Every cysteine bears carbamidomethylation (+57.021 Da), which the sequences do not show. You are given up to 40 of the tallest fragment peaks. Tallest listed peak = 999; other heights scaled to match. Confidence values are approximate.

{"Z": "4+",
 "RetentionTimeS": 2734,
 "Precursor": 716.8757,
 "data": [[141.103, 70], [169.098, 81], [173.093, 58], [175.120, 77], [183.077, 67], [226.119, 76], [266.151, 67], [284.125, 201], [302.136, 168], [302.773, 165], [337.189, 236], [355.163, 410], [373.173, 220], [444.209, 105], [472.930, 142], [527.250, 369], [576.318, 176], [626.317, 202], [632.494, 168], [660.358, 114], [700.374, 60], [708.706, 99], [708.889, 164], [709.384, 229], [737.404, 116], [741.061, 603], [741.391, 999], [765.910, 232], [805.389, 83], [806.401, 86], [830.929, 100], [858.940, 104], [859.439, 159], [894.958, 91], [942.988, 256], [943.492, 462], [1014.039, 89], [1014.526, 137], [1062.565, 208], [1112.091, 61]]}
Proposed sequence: [Acetyl]-SATAATVPPAAPAGEGGPPAPPPNLTSNRR [high]
Modified residues: acetylation on the N-terminus
Explained intensity: 88%
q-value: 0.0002
Order not shown by the fragments: S1-T3, T6-V7, P12-A13, G14-E15, P19-A20, P21-R29
Fragment matches: 141.10 int(PA-CO), 169.10 int(PA), 173.09 a2, 175.12 y1, 183.08 b2-H2O, 226.12 int(PAG), 266.15 int(PPA), 284.13 b3-H2O, 302.14 b3, 337.19 int(PPAA), 355.16 b4-H2O, 373.17 b4, 444.21 b5, 472.93 y13+++, 527.25 b6-H2O, 576.32 y10++, 626.32 b7-H2O, 660.36 y12++, 700.37 y13-NH3++, 708.71 y22+++, 708.89 y13++, 709.38 y13++ isotope, 737.40 y14++, 741.06 y23+++, 741.39 b8, 765.91 y15++, 858.94 y17++, 859.44 y17++ isotope, 942.99 y19++, 943.49 y19++ isotope, 1014.04 y21++, 1062.57 y22++

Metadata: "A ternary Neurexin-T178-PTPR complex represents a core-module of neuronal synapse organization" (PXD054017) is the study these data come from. The study's record names Mus musculus and Rattus norvegicus. Cleavage enzyme: trypsin. The technique used to fragment the peptides was HCD.